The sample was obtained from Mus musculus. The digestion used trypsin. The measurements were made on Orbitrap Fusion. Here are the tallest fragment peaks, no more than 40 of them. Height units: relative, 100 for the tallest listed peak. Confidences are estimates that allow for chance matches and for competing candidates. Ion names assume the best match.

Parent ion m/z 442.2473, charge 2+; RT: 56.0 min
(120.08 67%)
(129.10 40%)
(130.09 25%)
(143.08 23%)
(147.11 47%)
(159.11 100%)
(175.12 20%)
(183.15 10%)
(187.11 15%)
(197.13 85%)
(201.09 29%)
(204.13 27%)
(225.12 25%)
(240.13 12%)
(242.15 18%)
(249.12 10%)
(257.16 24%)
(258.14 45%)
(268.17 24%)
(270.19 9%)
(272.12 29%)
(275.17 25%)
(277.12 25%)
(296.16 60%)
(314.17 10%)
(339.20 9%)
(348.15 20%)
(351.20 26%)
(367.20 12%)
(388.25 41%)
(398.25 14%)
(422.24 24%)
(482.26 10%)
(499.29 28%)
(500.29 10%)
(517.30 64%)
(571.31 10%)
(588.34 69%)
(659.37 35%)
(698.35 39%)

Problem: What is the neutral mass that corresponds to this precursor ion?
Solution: That works out to 882.480 Da: (m/z − 1.00728) × 2.

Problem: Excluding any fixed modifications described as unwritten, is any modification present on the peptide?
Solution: Yep: cyclisation to pyroglutamate on the N-terminus.

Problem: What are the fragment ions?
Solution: 147.11: y(1) +K, 275.17: y(2) +Q, 388.25: y(3) +L, 517.30: y(4) +E, 588.34: y(5) +A, 659.37: y(6) +A, 225.12: b(2) +(pyro)-QL, 296.16: b(3) +A, 367.20: b(4) +A, 129.10: y(1)-H2O, 130.09: y(1)-NH3, 257.16: y(2)-H2O, 258.14: y(2)-NH3, 499.29: y(4)-H2O, 571.31: y(5)-NH3, 197.13: a(2), 268.17: a(3), 339.20: a(4), 143.08: int. AA, 201.09: int. AE, 242.15: int. LQ, 272.12: int. AAE, 314.17: int. AEL

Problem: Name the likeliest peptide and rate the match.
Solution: (pyro)-QLAAELQK, confident, 99%